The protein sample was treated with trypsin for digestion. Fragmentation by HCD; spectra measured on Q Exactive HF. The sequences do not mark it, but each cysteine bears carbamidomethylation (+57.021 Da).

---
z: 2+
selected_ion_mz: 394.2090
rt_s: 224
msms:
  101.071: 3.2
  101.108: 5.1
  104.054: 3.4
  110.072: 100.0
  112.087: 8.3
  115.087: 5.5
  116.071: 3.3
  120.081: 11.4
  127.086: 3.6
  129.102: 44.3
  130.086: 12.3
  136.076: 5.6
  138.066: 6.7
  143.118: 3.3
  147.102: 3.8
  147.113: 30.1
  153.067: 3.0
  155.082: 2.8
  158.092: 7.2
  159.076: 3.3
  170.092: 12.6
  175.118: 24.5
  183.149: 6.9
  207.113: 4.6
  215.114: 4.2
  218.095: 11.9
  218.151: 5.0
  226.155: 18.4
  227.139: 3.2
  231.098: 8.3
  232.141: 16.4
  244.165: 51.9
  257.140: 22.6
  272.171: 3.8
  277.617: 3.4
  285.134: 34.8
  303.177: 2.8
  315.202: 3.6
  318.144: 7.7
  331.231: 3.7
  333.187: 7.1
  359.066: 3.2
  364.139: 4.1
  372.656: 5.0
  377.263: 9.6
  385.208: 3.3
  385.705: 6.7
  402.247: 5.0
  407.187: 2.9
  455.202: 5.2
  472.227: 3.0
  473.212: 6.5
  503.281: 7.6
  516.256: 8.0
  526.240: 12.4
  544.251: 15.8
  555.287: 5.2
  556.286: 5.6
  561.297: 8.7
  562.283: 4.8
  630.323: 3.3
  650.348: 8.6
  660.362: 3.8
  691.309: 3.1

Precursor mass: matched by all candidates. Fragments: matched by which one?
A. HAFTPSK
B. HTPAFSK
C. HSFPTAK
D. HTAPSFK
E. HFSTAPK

E, namely HFSTAPK. Count of matched b and y ions: 2 for A, 2 for B, 3 for C, 2 for D and 8 for E.

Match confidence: 99%
Annotation: 101.108 imm K | 110.072 imm H | 120.081 imm F | 129.102 y1-H2O | 130.086 y1-NH3 | 147.113 y1 | 226.155 y2-H2O | 227.139 y2-NH3 | 244.165 y2 | 257.140 a2 | 285.134 b2 | 315.202 y3 | 455.202 b4-H2O | 473.212 b4 | 503.281 y5 | 516.256 a5 | 526.240 b5-H2O | 544.251 b5 | 650.348 y6